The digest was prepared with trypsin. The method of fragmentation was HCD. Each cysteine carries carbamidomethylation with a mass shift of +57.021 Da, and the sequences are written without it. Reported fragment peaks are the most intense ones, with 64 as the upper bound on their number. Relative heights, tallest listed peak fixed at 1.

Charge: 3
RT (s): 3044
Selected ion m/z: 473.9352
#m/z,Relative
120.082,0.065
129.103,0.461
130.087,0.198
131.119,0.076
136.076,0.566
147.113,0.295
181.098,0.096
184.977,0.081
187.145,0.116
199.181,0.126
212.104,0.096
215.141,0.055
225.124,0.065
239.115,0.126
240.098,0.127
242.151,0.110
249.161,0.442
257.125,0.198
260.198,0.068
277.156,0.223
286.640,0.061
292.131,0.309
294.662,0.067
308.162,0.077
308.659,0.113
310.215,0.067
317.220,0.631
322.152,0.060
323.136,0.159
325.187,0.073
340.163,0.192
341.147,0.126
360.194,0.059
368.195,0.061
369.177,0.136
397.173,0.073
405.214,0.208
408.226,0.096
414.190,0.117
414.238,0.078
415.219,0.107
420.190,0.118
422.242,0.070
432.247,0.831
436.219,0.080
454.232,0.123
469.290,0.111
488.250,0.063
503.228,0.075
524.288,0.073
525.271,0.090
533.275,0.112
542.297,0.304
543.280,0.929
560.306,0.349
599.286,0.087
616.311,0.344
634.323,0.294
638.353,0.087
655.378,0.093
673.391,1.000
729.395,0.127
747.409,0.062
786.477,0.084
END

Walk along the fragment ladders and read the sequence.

Precursor (3+) at m/z 473.9352: neutral mass 1418.784 Da.

y-ion ladder, read starting at the C-terminus, from H2O plus a proton (19.018):
y1 147.113: +128.095 = K
y2 260.198: +113.085 = L/I
y3 317.220: +57.022 = G
y4 432.247: +115.027 = D
y5 560.306: +128.059 = Q
y6 673.391: +113.085 = L/I
y7 786.477: +113.086 = L/I
Between the last y ion and the whole peptide (MH+): 633.31 = a gap, left open

b ladder from the N-terminus, baseline proton = 1.007:
b2 277.156: +276.149 = a mass that would fit L/I + Y
b3 405.214: +128.058 = Q
b4 533.275: +128.061 = Q
b5 634.323: +101.048 = T
b6 747.409: +113.086 = L/I

Sequence with mass gaps: [gap 276.149]QQTLLQDGLK. Mass does not tell L from I, so L stands for either.

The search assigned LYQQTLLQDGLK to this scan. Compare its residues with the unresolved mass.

276.149: LY, 276.147 by calculation
The whole peptide comes to 1418.777 Da, against 1418.784 measured.

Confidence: 99%
Peak assignments:
y6	673.391
y5-NH3	543.280
y4	432.247
y3	317.220
imm. Y	136.076
y1-H2O	129.103
a2	249.161
y5	560.306
b5-H2O	616.311
int. YQ	292.131
y5-H2O	542.297
y1	147.113
b5	634.323
b2	277.156
b3	405.214
int. QQ	257.125
y1-NH3	130.087
b6-H2O	729.395
int. YQQ	420.190
int. TL-CO	187.145
b4	533.275
int. LQ	242.151
y4-NH3	415.219
y6-H2O	655.378
y7	786.477
y4-H2O	414.238
y2	260.198
b6	747.409
int. TL	215.141